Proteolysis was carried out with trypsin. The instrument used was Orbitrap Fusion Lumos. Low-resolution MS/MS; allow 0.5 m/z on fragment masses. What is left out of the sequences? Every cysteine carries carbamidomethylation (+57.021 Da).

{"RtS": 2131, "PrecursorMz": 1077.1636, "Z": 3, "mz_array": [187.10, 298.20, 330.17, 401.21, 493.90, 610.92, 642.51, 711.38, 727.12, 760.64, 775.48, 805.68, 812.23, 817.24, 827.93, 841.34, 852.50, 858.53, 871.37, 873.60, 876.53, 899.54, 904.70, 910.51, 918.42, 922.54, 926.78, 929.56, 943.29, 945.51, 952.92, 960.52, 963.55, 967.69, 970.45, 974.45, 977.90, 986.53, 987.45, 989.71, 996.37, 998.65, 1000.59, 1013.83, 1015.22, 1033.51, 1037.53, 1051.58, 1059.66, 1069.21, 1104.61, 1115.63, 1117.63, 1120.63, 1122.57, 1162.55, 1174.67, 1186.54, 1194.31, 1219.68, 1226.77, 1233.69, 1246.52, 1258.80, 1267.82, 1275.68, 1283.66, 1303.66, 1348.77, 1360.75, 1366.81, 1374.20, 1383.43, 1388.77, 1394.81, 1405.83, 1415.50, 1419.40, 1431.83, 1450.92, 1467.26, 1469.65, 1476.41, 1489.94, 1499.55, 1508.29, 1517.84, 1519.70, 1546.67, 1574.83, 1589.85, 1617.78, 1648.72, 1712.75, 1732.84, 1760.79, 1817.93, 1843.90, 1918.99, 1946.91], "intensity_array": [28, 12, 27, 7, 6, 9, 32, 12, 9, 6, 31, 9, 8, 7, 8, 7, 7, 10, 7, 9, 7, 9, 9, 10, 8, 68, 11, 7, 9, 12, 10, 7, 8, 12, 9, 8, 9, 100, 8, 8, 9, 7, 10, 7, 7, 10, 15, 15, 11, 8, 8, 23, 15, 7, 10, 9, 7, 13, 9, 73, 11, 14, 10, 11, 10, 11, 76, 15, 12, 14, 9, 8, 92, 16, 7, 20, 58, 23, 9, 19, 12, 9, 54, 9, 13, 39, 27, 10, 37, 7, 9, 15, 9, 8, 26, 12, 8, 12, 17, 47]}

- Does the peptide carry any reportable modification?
  Yes, it bears oxidation on M25.

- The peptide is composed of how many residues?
  29 residues.

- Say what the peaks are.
  - 775.48: y6
- 986.53: y8 +PN
- 493.90: y8++
- 1115.63: y9 +E
- 1186.54: y10 +A
- 1283.66: y11 +P
- 642.51: y11++
- 1469.65: y13 +GE
- 1712.75: y16 +GGE
- 977.90: y18++ +LE
- 1120.63: y20++ +RE
- 1194.31: y21++ +F
- 1258.80: y22++ +E
- 1366.81: y24++ +TD
- 1415.50: y25++ +P
- 1450.92: y26++ +A
- 967.69: y26+++
- 1508.29: y27++ +D
- 330.17: b3 +TID
- 1275.68: b11
- 1388.77: b12 +L
- 1517.84: b13 +E
- 1574.83: b14 +G
- 1760.79: b16 +GE
- 1817.93: b17 +G
- 1946.91: b18 +E
- 1122.57: b21++ +PAE
- 1394.81: y12-H2O
- 1033.51: y19-H2O++
- 1267.82: b24-H2O++
- 1360.75: a12
- 987.45: y8 M+1

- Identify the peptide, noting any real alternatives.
  TIDAPTDEFRELEGGEGEPAEPNPM(ox)LGWR (confident, 98%)

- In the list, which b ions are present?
  b3, b11, b12, b13, b14, b16, b17, b18 and b21.

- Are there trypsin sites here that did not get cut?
  Yes; the enzyme missed 1, after R10.

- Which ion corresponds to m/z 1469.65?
  It is y13 at m/z 1469.65: the last 13 residues (GEPAEPNPMLGWR), charge 1+.